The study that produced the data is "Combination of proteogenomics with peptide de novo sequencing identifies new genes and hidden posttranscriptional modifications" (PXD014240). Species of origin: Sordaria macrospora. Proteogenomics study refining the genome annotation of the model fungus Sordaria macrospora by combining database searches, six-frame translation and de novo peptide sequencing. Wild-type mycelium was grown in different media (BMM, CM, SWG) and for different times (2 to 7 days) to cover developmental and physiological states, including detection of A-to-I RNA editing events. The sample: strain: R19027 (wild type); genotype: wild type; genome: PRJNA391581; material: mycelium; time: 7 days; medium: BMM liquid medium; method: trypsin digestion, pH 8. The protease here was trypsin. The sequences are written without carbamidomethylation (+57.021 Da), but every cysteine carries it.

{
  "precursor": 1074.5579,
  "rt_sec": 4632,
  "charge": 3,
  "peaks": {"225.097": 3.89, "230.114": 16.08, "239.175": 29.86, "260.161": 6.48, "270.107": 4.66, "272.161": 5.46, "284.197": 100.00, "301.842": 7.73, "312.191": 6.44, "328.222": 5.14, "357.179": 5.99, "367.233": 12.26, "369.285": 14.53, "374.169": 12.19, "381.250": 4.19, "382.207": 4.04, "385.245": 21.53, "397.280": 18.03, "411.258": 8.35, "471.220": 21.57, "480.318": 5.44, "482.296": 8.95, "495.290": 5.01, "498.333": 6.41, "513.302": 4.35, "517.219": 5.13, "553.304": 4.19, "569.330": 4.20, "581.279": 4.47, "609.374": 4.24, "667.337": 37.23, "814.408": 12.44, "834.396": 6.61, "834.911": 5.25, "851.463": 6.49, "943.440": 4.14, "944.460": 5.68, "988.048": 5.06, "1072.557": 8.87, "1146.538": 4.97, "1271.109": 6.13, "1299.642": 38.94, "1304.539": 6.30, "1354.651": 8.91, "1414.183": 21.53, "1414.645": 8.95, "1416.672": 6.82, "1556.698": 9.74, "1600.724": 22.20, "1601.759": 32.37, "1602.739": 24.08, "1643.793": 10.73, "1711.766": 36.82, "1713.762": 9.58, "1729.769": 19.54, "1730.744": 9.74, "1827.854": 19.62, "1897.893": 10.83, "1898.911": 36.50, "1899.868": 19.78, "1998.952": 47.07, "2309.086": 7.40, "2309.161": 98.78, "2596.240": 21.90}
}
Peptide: VAIITQGTEPTIVAVQGEDEVKEFPVHSID (confidence 0.90)
Chemical formula: C143H229N35O49 | Monoisotopic mass: 3220.6503 Da | Precursor mass error: +0.5 ppm | Matched intensity: 58% | Bond coverage: 13 of 29 | Protein: adenosine kinase (SMACR_08849, A0A8S8ZX77) | Neutral mass: 3220.652 Da | Specificity: one end was not made by the enzyme | Residues the ladder does not order: V1-I3, G7-E9, P10-V13, V15-Q16, G17-D19, E20-K22, P25-V26, H27-D30
Fragment annotation: 225.097 (HS internal), 230.114 (TQ internal), 284.197 (b3), 312.191 (PTI internal), 328.222 (IIT internal), 369.285 (a4), 374.169 (EFP internal), 385.245 (TIVA internal), 397.280 (b4), 411.258 (PTIV internal), 471.220 (y4), 480.318 (b5-H2O), 482.296 (PTIVA internal), 498.333 (b5), 667.337 (y6), 814.408 (y7), 943.440 (y8), 1299.642 (y11), 1600.724 (y14), 1711.766 (y15-NH3), 1827.854 (y16), 1898.911 (y17), 2309.161 (y21), 2596.240 (y24)